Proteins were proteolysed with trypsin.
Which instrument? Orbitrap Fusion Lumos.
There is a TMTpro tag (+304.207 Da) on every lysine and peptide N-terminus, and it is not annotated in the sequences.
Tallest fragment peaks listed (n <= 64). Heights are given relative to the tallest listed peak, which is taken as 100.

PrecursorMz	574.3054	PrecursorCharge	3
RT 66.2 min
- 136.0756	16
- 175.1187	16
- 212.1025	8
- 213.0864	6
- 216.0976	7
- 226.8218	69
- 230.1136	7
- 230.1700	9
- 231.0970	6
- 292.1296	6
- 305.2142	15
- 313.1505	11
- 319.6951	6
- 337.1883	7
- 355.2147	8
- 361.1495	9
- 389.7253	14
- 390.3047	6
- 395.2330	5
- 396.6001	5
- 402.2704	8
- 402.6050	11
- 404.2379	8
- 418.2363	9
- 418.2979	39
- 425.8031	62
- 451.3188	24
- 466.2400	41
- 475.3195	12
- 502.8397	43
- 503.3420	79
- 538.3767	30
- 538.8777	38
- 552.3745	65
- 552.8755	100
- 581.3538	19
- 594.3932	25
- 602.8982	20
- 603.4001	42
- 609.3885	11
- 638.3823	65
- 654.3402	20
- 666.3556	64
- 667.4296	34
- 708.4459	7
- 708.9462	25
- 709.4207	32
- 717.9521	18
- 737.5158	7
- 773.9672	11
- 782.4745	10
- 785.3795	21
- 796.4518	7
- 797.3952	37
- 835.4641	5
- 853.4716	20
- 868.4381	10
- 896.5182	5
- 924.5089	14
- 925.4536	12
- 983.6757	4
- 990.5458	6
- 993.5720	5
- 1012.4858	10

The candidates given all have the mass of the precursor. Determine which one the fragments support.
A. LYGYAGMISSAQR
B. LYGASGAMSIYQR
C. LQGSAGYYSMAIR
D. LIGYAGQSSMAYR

Option: B; peptide: LYGASGAMSIYQR. b and y ions that find a matching peak: 4 for A, 13 for B, 2 for C and 2 for D.

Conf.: almost certain, 99%
Annotated peaks: 136.0756 [immonium Y] | 175.1187 [y1] | 216.0976 [internal-GAS] | 292.1296 [internal-YGA] | 305.2142 [intact tag] | 390.3047 [a1] | 418.2979 [b1] | 466.2400 [y3] | 638.3823 [b3] | 666.3556 [y5] | 709.4207 [b4] | 796.4518 [b5] | 797.3952 [y6] | 835.4641 [b6-H2O] | 853.4716 [b6] | 868.4381 [y7] | 896.5182 [a7] | 924.5089 [b7] | 925.4536 [y8] | 1012.4858 [y9]